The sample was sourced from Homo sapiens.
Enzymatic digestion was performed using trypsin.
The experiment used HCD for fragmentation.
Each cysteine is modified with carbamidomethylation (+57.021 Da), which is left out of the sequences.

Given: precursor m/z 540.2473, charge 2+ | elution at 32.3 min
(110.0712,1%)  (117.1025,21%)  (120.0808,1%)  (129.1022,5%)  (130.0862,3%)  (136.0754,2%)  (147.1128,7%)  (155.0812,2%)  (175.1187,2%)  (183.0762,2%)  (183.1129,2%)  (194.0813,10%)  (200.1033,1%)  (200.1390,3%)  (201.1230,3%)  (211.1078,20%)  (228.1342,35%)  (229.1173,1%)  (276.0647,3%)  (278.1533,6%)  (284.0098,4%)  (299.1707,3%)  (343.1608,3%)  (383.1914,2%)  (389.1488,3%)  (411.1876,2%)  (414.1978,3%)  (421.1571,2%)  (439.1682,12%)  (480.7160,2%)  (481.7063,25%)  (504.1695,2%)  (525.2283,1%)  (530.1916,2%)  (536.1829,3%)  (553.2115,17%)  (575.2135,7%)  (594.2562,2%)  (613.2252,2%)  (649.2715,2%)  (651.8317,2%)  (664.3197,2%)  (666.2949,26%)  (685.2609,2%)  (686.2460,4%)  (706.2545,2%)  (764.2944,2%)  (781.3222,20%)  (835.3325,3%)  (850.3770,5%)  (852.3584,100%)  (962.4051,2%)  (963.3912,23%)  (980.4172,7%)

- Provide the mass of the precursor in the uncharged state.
  The calculation (m/z − 1.00728) × 2 returns 1078.480 Da.

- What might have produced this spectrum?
  VQADLN(deam)CMK
ID confidence: confident

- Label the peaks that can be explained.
  129.10  y1-H2O
130.09  y1-NH3
147.11  y1
200.10  internal-QA
200.14  a2
201.12  internal-DL-CO
211.11  b2-NH3
228.13  b2
229.12  internal-DL
276.06  internal-N(deam)C
278.15  y2
299.17  b3
389.15  internal-LN(deam)C
414.20  b4
421.16  y3-NH3
481.71  y8-H2O 2+
536.18  y4-NH3
553.21  y4
649.27  y5-NH3
666.29  y5
764.29  y6-NH3
781.32  y6
835.33  y7-NH3
852.36  y7
962.41  y8-H2O
963.39  y8-NH3
980.42  y8

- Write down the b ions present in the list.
  b2, b3 and b4.

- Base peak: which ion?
  m/z 852.3584 is labelled y7, which refers to the last 7 residues (ADLNCMK), charge 1+.

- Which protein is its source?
  Beta-1,3-galactosyl-O-glycosyl-glycoprotein beta-1,6-N-acetylglucosaminyltransferase (GCNT1, Q02742), residues 193 to 201.

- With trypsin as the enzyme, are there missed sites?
  Missed sites: 0.